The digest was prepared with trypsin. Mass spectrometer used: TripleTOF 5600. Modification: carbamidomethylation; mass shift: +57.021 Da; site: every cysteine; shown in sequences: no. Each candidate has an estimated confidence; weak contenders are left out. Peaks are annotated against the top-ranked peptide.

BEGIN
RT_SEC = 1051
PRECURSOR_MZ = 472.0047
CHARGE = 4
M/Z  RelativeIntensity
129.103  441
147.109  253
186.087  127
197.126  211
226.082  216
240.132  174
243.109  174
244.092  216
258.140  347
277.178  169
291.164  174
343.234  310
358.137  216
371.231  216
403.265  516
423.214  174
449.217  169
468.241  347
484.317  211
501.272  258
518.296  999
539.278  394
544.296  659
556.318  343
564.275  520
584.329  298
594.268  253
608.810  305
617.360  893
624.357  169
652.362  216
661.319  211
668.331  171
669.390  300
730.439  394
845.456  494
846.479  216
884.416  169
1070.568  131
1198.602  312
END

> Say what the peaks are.
403.265 = y3 +KQK, 518.296 = y4 +D, 617.360 = y5 +V, 730.439 = y6 +L, 845.456 = y7 +D, 544.296 = y9(2+) +NQ, 608.810 = y10(2+) +E, 371.231 = b3 +IKE, 484.317 = b4 +I, 669.390 = b6 +NA, 129.103 = y1-H2O, 258.140 = y2-NH3, 501.272 = y4-NH3, 1070.568 = y9-NH3, 1198.602 = y10-H2O, 291.164 = b5-NH3(2+), 652.362 = b6-NH3, 343.234 = a3, 186.087 = int NA, 226.082 = int EN-H2O, 243.109 = int NQ, 244.092 = int EN, 358.137 = int NQD

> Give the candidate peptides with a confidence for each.
IKEINAENQDLVDKQK - confident